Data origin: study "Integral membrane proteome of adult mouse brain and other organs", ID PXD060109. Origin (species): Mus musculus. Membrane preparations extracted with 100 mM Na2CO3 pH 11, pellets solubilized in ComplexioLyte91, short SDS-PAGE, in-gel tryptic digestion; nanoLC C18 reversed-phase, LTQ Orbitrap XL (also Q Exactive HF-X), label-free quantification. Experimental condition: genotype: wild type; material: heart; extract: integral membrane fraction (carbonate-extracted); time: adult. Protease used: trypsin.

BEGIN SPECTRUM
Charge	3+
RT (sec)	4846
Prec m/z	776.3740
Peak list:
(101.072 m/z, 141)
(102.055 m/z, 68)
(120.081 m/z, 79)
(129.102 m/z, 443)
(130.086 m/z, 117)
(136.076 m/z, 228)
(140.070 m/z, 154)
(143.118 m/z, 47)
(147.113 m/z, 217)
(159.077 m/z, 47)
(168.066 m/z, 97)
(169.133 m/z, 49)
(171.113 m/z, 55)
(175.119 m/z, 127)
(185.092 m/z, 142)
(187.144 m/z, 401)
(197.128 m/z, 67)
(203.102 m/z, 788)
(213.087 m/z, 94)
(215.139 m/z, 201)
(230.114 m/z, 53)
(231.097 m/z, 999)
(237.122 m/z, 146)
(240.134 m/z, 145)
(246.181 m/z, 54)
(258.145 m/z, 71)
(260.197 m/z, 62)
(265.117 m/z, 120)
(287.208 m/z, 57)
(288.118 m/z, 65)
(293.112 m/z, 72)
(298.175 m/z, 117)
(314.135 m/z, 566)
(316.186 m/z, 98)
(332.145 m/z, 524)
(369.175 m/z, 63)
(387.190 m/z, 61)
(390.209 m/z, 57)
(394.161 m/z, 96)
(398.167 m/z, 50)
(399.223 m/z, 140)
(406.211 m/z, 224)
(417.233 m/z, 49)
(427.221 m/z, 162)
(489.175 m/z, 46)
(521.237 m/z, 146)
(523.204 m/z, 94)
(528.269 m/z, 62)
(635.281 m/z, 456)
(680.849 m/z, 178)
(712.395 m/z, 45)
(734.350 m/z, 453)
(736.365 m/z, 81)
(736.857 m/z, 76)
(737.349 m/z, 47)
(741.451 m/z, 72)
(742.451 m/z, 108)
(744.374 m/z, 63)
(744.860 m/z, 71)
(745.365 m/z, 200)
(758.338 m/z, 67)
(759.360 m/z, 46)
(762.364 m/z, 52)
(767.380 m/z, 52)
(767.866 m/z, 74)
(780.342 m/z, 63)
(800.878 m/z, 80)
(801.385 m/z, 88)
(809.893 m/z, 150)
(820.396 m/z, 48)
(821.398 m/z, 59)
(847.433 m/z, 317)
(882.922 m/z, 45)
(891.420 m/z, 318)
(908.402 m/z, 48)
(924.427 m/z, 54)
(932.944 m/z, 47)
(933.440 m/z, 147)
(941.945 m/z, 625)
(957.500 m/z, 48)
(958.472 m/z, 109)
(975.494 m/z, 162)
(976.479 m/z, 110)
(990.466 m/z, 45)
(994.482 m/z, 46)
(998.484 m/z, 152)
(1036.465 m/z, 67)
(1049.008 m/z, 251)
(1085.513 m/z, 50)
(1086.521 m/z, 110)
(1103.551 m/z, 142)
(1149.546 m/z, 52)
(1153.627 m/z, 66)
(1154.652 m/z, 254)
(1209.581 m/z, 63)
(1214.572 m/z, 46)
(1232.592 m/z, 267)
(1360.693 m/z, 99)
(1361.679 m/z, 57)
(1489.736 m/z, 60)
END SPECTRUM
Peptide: TETITYEEKEQQLVNDC(cam)VK (firm)
Modified residues: carbamidomethylation on C17 | Error: +0.1 ppm | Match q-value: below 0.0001 | Precursor neutral mass: 2326.100 Da
Annotated peaks: 147.113 [y1] | 246.181 [y2] | 406.211 [y3] | 521.237 [y4] | 635.281 [y5] | 734.350 [y6] | 847.433 [y7] | 975.494 [y8] | 1103.551 [y9] | 1232.592 [y10] | 1360.693 [y11] | 680.849 [y11++] | 1489.736 [y12] | 745.365 [y12++] | 809.893 [y13++] | 891.420 [y14++] | 941.945 [y15++] | 998.484 [y16++] | 1049.008 [y17++] | 231.097 [b2] | 332.145 [b3] | 129.102 [y1-H2O] | 130.086 [y1-NH3] | 958.472 [y8-NH3] | 1086.521 [y9-NH3] | 1214.572 [y10-H2O] | 736.365 [y12-H2O++] | 736.857 [y12-NH3++] | 800.878 [y13-H2O++] | 801.385 [y13-NH3++] | 932.944 [y15-H2O++] | 933.440 [y15-NH3++] | 213.087 [b2-H2O] | 314.135 [b3-H2O] | 427.221 [b4-H2O] | 528.269 [b5-H2O] | 203.102 [a2] | 187.144 [internal-TI-CO] | 197.128 [internal-TI-H2O] | 215.139 [internal-TI] | 237.122 [internal-TY-CO] | 240.134 [internal-EK-H2O] | 258.145 [internal-EK] | 265.117 [internal-TY] | 293.112 [internal-YE] | 298.175 [internal-TIT-H2O] | 316.186 [internal-TIT] | 394.161 [internal-TYE] | 489.175 [internal-VNDC(cam)] | 523.204 [internal-TYEE] | 101.072 [immonium Q] | 102.055 [immonium E] | 136.076 [immonium Y]